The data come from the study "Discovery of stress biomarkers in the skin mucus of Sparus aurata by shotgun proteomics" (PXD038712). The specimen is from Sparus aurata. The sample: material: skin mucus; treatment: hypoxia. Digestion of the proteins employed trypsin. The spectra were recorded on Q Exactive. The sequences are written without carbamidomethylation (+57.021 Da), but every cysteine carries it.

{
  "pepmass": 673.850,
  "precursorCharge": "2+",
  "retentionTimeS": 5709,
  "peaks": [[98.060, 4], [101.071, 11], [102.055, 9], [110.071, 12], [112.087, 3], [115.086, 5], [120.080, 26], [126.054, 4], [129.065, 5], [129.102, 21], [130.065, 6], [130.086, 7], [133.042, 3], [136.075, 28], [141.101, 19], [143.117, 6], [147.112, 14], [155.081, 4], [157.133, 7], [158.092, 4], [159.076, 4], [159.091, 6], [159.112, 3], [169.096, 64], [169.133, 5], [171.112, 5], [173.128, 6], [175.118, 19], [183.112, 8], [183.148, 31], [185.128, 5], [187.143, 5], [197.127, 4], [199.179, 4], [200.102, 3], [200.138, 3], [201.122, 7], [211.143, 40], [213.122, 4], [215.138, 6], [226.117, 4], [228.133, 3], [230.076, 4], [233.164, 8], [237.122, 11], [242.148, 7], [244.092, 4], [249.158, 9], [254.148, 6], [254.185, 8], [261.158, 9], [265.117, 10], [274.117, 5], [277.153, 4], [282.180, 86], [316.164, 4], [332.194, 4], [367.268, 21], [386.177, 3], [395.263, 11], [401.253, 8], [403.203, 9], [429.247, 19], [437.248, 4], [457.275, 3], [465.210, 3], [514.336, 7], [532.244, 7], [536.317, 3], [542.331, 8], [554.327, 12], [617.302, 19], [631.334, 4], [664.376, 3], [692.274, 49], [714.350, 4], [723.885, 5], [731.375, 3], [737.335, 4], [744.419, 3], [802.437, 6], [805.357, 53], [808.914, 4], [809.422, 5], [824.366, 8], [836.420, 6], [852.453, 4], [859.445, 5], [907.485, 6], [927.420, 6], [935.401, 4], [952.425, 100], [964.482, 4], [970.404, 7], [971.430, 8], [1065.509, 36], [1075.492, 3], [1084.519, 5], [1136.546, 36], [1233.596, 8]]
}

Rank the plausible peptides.
LPAIFICENNR [very strong, 99%]

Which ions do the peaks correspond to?
mz,ion
102.055,imm E
112.087,imm R-NH3
120.080,imm F
133.042,imm C(cam)
141.101,internal-PA-CO
157.133,internal-AI-CO
158.092,y1-NH3
169.096,internal-PA
175.118,y1
183.148,a2
185.128,internal-AI
211.143,b2
233.164,internal-IF-CO
244.092,internal-EN
254.185,a3
261.158,internal-IF
282.180,b3
332.194,internal-AIF
367.268,a4
386.177,y3-NH3
395.263,b4
403.203,y3
429.247,internal-PAIF
514.336,a5
532.244,y4
542.331,b5
617.302,y10^2+
692.274,y5
805.357,y6
935.401,y7-NH3
952.425,y7
1065.509,y8
1136.546,y9
1233.596,y10
Looks chimeric with: TYLFSGPNYMR, charge 2, m/z 674.82; its peaks: b2 265.117, y6 737.335, y7 824.366, y8 971.430, y9 1084.519